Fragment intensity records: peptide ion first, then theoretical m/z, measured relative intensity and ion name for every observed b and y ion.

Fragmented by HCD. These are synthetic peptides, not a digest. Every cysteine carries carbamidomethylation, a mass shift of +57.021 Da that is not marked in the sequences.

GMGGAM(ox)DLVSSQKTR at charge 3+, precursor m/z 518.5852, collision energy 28
m/z = 175.119; rel_int = 1; assignment = y1
m/z = 189.069; rel_int = 11; assignment = b2
m/z = 246.091; rel_int = 2; assignment = b3
m/z = 276.167; rel_int = 2; assignment = y2
m/z = 303.112; rel_int = 1; assignment = b4
m/z = 310.180; rel_int = 1; assignment = y5(2+)
m/z = 353.696; rel_int = 2; assignment = y6(2+)
m/z = 374.149; rel_int = 1; assignment = b5
m/z = 403.230; rel_int = 2; assignment = y7(2+)
m/z = 404.262; rel_int = 1; assignment = y3
m/z = 459.772; rel_int = 2; assignment = y8(2+)
m/z = 517.285; rel_int = 6; assignment = y9(2+)
m/z = 532.320; rel_int = 1; assignment = y4
m/z = 590.803; rel_int = 11; assignment = y10(2+)
m/z = 619.352; rel_int = 3; assignment = y5
m/z = 626.322; rel_int = 7; assignment = y11(2+)
m/z = 636.212; rel_int = 1; assignment = b7
m/z = 654.832; rel_int = 11; assignment = y12(2+)
m/z = 683.343; rel_int = 100; assignment = y13(2+)
m/z = 706.384; rel_int = 13; assignment = y6
m/z = 748.863; rel_int = 1; assignment = y14(2+)
m/z = 805.453; rel_int = 7; assignment = y7
m/z = 918.537; rel_int = 2; assignment = y8
m/z = 1033.564; rel_int = 2; assignment = y9

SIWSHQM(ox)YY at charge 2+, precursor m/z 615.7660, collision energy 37
m/z = 182.081; rel_int = 100; assignment = y1
m/z = 201.123; rel_int = 70; assignment = b2
m/z = 345.145; rel_int = 57; assignment = y2
m/z = 370.180; rel_int = 8; assignment = b6(2+)
m/z = 387.203; rel_int = 10; assignment = b3
m/z = 474.235; rel_int = 6; assignment = b4
m/z = 492.180; rel_int = 5; assignment = y3
m/z = 611.294; rel_int = 20; assignment = b5
m/z = 620.238; rel_int = 9; assignment = y4
m/z = 739.352; rel_int = 68; assignment = b6
m/z = 757.297; rel_int = 39; assignment = y5
m/z = 844.329; rel_int = 20; assignment = y6
m/z = 886.388; rel_int = 35; assignment = b7
m/z = 1030.409; rel_int = 23; assignment = y7

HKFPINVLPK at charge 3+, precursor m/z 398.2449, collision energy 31
m/z = 147.113; rel_int = 15; assignment = y1
m/z = 207.118; rel_int = 3; assignment = b3(2+)
m/z = 244.166; rel_int = 100; assignment = y2
m/z = 255.645; rel_int = 27; assignment = b4(2+)
m/z = 266.161; rel_int = 11; assignment = b2
m/z = 312.187; rel_int = 5; assignment = b5(2+)
m/z = 357.250; rel_int = 21; assignment = y3
m/z = 369.208; rel_int = 3; assignment = b6(2+)
m/z = 390.753; rel_int = 1; assignment = y7(2+)
m/z = 413.230; rel_int = 21; assignment = b3
m/z = 418.742; rel_int = 10; assignment = b7(2+)
m/z = 456.318; rel_int = 7; assignment = y4
m/z = 475.285; rel_int = 1; assignment = b8(2+)
m/z = 570.361; rel_int = 19; assignment = y5
m/z = 623.366; rel_int = 5; assignment = b5
m/z = 683.445; rel_int = 2; assignment = y6
m/z = 737.409; rel_int = 4; assignment = b6
m/z = 780.498; rel_int = 1; assignment = y7
m/z = 836.478; rel_int = 2; assignment = b7

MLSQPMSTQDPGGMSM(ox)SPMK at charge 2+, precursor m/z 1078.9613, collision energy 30
m/z = 147.113; rel_int = 2; assignment = y1
m/z = 245.132; rel_int = 40; assignment = b2
m/z = 332.164; rel_int = 10; assignment = b3
m/z = 375.206; rel_int = 13; assignment = y3
m/z = 460.222; rel_int = 4; assignment = b4
m/z = 462.238; rel_int = 10; assignment = y4
m/z = 696.305; rel_int = 11; assignment = y6
m/z = 827.346; rel_int = 2; assignment = y7
m/z = 849.354; rel_int = 27; assignment = y16(2+)
m/z = 884.367; rel_int = 7; assignment = y8
m/z = 941.389; rel_int = 4; assignment = y9
m/z = 1038.442; rel_int = 100; assignment = y10
m/z = 1153.469; rel_int = 17; assignment = y11
m/z = 1281.527; rel_int = 3; assignment = y12
m/z = 1382.575; rel_int = 8; assignment = y13
m/z = 1469.607; rel_int = 7; assignment = y14
m/z = 1697.700; rel_int = 13; assignment = y16

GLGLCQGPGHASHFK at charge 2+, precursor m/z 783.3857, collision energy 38
m/z = 147.113; rel_int = 80; assignment = y1
m/z = 171.113; rel_int = 78; assignment = b2
m/z = 228.134; rel_int = 100; assignment = b3
m/z = 294.181; rel_int = 38; assignment = y2
m/z = 518.272; rel_int = 30; assignment = y4
m/z = 589.309; rel_int = 24; assignment = y5
m/z = 726.368; rel_int = 17; assignment = y6
m/z = 783.382; rel_int = 80; assignment = b8
m/z = 783.390; rel_int = 80; assignment = y7
m/z = 880.442; rel_int = 21; assignment = y8
m/z = 937.464; rel_int = 50; assignment = y9
m/z = 1048.499; rel_int = 16; assignment = b11
m/z = 1225.553; rel_int = 19; assignment = y11